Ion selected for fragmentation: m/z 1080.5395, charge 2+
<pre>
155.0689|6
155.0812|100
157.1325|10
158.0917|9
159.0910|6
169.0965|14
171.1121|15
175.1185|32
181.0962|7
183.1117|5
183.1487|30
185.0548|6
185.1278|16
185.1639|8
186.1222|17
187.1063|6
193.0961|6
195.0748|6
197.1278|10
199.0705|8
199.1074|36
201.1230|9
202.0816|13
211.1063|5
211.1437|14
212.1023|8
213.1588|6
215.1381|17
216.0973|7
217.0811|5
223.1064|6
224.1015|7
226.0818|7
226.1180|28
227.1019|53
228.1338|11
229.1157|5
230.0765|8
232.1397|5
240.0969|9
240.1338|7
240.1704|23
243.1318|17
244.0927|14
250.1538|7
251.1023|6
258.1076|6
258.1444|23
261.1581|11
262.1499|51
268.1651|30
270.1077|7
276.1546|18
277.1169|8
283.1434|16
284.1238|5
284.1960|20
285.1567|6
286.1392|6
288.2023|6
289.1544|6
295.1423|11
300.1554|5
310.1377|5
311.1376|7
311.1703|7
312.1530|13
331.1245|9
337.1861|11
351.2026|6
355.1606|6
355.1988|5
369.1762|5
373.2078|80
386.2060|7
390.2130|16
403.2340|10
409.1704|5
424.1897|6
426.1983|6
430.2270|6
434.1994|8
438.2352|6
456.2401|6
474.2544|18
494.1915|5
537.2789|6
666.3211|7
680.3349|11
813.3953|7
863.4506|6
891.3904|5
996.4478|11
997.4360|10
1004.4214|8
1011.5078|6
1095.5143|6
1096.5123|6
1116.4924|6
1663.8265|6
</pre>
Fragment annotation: 276.15 (y2) | 373.21 (y3) | 474.25 (y4) | 863.45 (y7) | 169.10 (b2) | 258.14 (y2-H2O) | 355.20 (y3-H2O) | 456.24 (y4-H2O)
Putative peptide: APIYSNEFGK[Carbamyl]FFEITPEK
Confidence: 35%
Measured neutral mass: 2159.064 Da

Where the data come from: Protease used: trypsin. Fragmentation = HCD.